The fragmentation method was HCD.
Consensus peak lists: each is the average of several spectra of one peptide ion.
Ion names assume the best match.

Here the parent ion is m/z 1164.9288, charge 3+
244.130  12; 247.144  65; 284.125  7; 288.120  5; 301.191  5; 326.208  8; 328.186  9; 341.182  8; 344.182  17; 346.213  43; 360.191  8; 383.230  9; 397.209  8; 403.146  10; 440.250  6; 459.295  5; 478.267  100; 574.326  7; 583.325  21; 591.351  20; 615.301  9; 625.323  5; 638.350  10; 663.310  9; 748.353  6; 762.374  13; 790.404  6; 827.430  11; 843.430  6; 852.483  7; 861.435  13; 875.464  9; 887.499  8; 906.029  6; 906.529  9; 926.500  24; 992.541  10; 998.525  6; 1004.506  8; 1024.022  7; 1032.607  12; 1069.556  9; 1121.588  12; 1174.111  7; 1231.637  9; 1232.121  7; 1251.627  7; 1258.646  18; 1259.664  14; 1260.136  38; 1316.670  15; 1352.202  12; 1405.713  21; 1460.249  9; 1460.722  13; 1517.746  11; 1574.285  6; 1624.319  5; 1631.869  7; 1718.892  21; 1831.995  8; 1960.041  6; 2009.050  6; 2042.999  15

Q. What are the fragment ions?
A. [(478.27, "y4"), (591.35, "y5"), (992.54, "y9"), (1121.59, "y10"), (1258.65, "y11"), (1631.87, "y14"), (1718.89, "y15"), (1832.00, "y16"), (1960.04, "y17"), (1174.11, "y20(2+)"), (1231.64, "y21(2+)"), (1260.14, "y22(2+)"), (1316.67, "y23(2+)"), (1352.20, "y24(2+)"), (1460.25, "y26(2+)"), (1517.75, "y27(2+)"), (1574.29, "y28(2+)"), (247.14, "b2"), (346.21, "b3"), (459.30, "b4"), (574.33, "b5"), (790.40, "b7"), (861.44, "b8"), (887.50, "y8-18"), (1251.63, "y22-17(2+)"), (843.43, "b8-18"), (288.12, "int SEA"), (328.19, "int VID"), (403.15, "int DSEA"), (1232.12, "y21(2+) isotope"), (1259.66, "y11 isotope")]

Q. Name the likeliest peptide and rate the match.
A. FVVIDSEAIGDQMQQLSLLFHESSQVLPFSK, probability 99%